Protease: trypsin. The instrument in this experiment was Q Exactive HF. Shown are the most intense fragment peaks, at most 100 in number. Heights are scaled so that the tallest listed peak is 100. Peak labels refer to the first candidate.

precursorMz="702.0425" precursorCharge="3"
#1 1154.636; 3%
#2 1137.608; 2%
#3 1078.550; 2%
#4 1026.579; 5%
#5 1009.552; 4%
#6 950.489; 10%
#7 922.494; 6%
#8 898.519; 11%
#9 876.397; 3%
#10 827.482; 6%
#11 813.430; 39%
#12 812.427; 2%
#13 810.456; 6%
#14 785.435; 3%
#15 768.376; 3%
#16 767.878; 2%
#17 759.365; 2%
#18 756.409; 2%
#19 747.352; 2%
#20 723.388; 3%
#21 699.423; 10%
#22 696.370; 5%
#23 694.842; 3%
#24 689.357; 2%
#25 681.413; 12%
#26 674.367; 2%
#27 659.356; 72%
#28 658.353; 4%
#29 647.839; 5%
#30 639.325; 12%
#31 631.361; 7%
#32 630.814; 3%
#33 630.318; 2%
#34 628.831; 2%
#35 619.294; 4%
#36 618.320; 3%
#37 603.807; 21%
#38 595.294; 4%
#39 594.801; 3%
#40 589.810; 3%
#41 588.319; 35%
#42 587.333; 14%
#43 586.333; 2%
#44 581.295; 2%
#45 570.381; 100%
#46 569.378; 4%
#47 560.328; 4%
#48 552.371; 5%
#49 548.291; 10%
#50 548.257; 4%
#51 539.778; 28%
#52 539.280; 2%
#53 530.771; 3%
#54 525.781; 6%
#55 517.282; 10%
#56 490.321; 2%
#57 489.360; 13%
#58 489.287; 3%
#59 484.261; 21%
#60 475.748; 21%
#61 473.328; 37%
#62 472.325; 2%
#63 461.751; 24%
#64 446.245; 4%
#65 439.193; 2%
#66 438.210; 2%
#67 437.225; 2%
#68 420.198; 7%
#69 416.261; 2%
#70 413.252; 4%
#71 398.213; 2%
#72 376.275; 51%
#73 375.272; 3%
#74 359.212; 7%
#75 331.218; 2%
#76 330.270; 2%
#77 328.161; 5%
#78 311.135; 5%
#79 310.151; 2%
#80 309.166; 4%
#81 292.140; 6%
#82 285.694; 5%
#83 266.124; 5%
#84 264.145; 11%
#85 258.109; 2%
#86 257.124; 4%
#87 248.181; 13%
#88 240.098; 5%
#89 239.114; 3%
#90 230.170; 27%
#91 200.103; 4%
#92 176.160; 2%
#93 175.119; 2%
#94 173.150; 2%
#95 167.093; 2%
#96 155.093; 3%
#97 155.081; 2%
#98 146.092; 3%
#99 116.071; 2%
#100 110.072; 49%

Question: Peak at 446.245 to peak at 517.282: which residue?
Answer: The match is alanine (A): gap 71.037, residue mass 71.037.

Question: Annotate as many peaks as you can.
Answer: 110.072: H immonium, 155.081: int. PG, 200.103: int. QA, 230.170: tag ion, 240.098: int. QE-H2O, 257.124: int. QQ, 258.109: int. QE, 266.124: int. HQ, 285.694: y3²⁺, 292.140: int. PGH, 328.161: int. QQA, 331.218: a1, 359.212: b1, 376.275: y1, 420.198: int. PGHQ, 446.245: b2, 473.328: y2, 475.748: b8²⁺, 489.287: a3, 517.282: b3, 530.771: b9-H2O²⁺, 539.778: b9²⁺, 548.257: int. PGHQQ, 552.371: y3-H2O, 560.328: a4, 570.381: y3, 588.319: b4, 594.801: b10-H2O²⁺, 595.294: b10-NH3²⁺, 603.807: b10²⁺, 619.294: int. PGHQQA, 630.318: b11-H2O²⁺, 630.814: b11-NH3²⁺, 631.361: a5, 639.325: b11²⁺, 659.356: b5, 681.413: y4-H2O, 694.842: b12-NH3²⁺, 696.370: p-NH3³⁺, 699.423: y4, 723.388: y11²⁺, 756.409: b6, 759.365: b13-NH3²⁺, 767.878: b13²⁺, 768.376: b13²⁺ iso1, 785.435: a7, 810.456: y5-NH3, 813.430: b7, 827.482: y5, 898.519: y6, 922.494: a8, 950.489: b8, 1009.552: y7-NH3, 1026.579: y7, 1078.550: b9, 1137.608: y8-NH3, 1154.636: y8

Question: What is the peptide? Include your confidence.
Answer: (tmt)-ESAAAPGHQQAQEPPK(tmt)
Confidence: 0.99